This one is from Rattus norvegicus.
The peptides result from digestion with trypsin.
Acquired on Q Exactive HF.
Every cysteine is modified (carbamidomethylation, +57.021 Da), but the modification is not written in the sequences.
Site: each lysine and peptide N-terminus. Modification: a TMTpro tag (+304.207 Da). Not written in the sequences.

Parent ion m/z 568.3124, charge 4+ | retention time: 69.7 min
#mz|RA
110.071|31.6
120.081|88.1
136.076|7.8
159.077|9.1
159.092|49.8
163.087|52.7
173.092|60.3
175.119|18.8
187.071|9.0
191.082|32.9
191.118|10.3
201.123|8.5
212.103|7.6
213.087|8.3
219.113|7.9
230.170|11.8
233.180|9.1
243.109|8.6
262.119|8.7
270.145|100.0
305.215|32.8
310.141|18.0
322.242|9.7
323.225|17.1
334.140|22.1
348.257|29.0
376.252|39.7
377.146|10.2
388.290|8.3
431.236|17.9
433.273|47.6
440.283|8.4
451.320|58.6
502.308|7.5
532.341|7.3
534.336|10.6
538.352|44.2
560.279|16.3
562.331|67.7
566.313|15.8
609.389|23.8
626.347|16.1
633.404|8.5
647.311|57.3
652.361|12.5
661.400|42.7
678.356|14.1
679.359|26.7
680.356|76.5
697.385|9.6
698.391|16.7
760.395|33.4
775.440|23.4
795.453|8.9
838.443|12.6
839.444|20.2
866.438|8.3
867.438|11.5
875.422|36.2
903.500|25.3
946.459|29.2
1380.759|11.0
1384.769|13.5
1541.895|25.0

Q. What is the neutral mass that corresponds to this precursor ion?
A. 2269.220 Da, i.e. (m/z − 1.00728) × 4.

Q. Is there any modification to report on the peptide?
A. No, there is none to report.

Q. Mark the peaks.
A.
- 159.092: W immonium
- 305.215: whole tag
- 348.257: a1
- 376.252: b1
- 451.320: y1
- 534.336: a2
- 538.352: y2
- 562.331: b2
- 609.389: y3
- 633.404: a3
- 661.400: b3
- 775.440: b4
- 795.453: y5
- 903.500: b5

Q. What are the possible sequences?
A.
* AWVNQLETQTGEASK 0.99

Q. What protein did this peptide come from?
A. IQ motif containing GTPase activating protein 2 (Iqgap2, A0A8I6AM38), residues 1010 to 1024.

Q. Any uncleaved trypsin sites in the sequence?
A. No, none.